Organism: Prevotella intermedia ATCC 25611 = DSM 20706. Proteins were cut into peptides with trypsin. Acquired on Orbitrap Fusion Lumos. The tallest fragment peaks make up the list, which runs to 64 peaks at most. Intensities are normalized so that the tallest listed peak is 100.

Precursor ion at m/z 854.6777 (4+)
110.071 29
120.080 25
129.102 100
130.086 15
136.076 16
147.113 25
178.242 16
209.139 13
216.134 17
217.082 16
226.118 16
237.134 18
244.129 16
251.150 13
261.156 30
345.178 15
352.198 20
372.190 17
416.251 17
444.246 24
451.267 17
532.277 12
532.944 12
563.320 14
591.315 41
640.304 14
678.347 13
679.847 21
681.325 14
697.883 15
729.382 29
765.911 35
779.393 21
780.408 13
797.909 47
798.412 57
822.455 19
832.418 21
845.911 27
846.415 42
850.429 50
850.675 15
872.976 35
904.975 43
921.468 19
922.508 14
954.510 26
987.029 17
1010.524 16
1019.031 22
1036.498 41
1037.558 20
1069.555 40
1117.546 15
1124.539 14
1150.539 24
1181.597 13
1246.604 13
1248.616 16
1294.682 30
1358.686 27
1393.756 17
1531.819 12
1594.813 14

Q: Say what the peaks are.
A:
110.071  immonium H
120.080  immonium F
129.102  y1-H2O
130.086  y1-NH3
147.113  y1
209.139  internal HV-CO
216.134  b2
217.082  internal SE
237.134  internal HV
244.129  y2-NH3
251.150  internal IH
261.156  y2
345.178  b3
352.198  internal TIH
372.190  y3-NH3
416.251  a4
444.246  b4
451.267  internal VTIH
532.277  y14^3
563.320  a5
591.315  b5
678.347  b6
679.847  y12^2
681.325  b13-H2O^2
729.382  y13^2
765.911  y14-CH4SO^2
779.393  b7
797.909  y14^2
798.412  y14^2+i
832.418  y22^3
850.429  b8
872.976  y16-CH4SO^2
904.975  y16^2
921.468  b9
922.508  y17-CH4SO^2
954.510  y17^2
987.029  y18-CH4SO^2
1010.524  y18-NH3^2
1019.031  y18^2
1036.498  b10
1037.558  y19-CH4SO^2
1069.555  y19^2
1117.546  y10
1150.539  b11
1181.597  y21-H2O^2
1294.682  y12-CH4SO
1358.686  y12
1393.756  y13-CH4SO
1594.813  y14

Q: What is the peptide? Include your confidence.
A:
1. KSEVFSTAADNQTEVTIHVLQGERPM(+15.99)AAQNK	99%